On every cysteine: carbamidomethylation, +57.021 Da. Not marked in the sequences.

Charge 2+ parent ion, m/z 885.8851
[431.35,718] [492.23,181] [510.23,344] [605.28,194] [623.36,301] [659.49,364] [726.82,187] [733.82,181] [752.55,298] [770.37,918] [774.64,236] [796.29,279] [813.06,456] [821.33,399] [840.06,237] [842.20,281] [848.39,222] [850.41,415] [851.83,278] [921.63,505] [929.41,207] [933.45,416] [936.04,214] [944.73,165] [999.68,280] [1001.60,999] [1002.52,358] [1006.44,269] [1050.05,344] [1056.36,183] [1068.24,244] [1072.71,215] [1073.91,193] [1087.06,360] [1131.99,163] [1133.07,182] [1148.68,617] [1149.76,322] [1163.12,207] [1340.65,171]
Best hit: (ac)-M(ox)CCLFINDLDAGAGR
P(correct): 40%
Neutral mass: 1769.756 Da
Fragment assignments:
m/z 431.35: y(5)
m/z 659.49: y(7)
m/z 774.64: y(8)
m/z 1001.60: y(10)
m/z 1148.68: y(11)
m/z 510.23: b(3)
m/z 623.36: b(4)
m/z 770.37: b(5)
m/z 1340.65: b(10)
m/z 492.23: b(3)-H2O
m/z 605.28: b(4)-H2O
m/z 1002.52: y(10) M+1
m/z 1149.76: y(11) M+1

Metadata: The sample analysed here came from Arabidopsis thaliana. The digesting enzyme was trypsin. Note that the instrument was LTQ Orbitrap Velos. Fragment m/z values are accurate only to about 0.5.